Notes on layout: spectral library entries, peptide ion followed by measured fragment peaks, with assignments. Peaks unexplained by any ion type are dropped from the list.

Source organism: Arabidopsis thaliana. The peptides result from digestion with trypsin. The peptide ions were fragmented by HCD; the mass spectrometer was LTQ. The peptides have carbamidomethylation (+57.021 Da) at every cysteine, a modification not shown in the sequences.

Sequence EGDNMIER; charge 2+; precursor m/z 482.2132
102.0552 22 a1+
104.0528 10 imm(M)
158.0920 7 y1-NH3+
159.0763 19 a2+
169.0607 26 b2-H2O+
175.1188 84 y1+
187.0715 14 b2+
230.0759 9 DN internal
284.0865 14 b3-H2O+
286.1508 18 y2-H2O+
304.1608 100 y2+
398.1306 41 b4-H2O+
399.1133 13 b4-NH3+
417.2446 86 y3+
418.1355 6 GDNM internal
529.1708 17 b5-H2O+
548.2856 41 y4+
645.3011 8 y5-NH3+
662.3253 22 y5+
777.3610 18 y6+
834.3746 11 y7+
ID confidence: 99%

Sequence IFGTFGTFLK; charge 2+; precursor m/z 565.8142
120.0810 86 imm(F)
129.1022 14 y1-H2O+
130.0863 6 y1-NH3+
147.1129 12 y1+
159.0771 3 GT internal
205.0966 6 FG internal
233.1648 100 a2+
260.1959 6 y2+
288.1331 7 FGT-H2O internal
300.1738 9 b3-H2O+
306.1439 8 FGT internal
318.1807 6 b3+
407.2628 11 y3+
508.3120 4 y4+
706.3558 5 b7-H2O+
712.4052 16 y6+
813.4446 7 y7+
852.4663 12 y8-H2O+
853.4495 7 y8-NH3+
870.4718 67 y8+
999.5364 4 y9-H2O+
1017.5383 27 y9+
ID confidence: 99%

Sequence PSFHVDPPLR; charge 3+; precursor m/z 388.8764
110.0712 28 imm(H)
120.0807 100 imm(F)
175.1184 51 y1+
241.6567 8 y4++
288.2030 7 y2+
342.1598 15 b6++
352.1599 6 HVD internal
372.1656 8 SFH internal
385.2575 11 y3+
469.2155 9 b4+
482.3070 58 y4+
ID confidence: 95%